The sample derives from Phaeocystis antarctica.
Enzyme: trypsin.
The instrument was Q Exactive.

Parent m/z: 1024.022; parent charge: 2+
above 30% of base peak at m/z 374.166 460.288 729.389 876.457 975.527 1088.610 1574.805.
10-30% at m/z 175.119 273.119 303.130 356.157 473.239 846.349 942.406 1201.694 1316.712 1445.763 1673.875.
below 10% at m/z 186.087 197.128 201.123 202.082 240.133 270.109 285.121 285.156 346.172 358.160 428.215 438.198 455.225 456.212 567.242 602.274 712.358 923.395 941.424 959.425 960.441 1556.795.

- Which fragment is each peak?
  175.119 (y1), 460.288 (y4), 729.389 (y7), 876.457 (y8), 975.527 (y9), 1088.610 (y10), 1201.694 (y11), 1316.712 (y12), 1445.763 (y13), 1574.805 (y14), 1673.875 (y15), 303.130 (b3), 374.166 (b4), 473.239 (b5), 602.274 (b6), 846.349 (b8), 959.425 (b9), 712.358 (y7-NH3), 1556.795 (y14-H2O), 285.121 (b3-H2O), 356.157 (b4-H2O), 455.225 (b5-H2O), 456.212 (b5-NH3), 941.424 (b9-H2O), 942.406 (b9-NH3), 346.172 (a4), 186.087 (internal NA), 202.082 (internal SN), 270.109 (internal PGD), 273.119 (internal SNA), 285.156 (internal NAV), 358.160 (internal VEE)

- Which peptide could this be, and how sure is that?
  TSNAVEEDLIVFPGDATLR
Chance of being right: 0.99

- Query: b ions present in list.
  b3, b4, b5, b6, b8 and b9.

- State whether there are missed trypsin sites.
  Count: 0.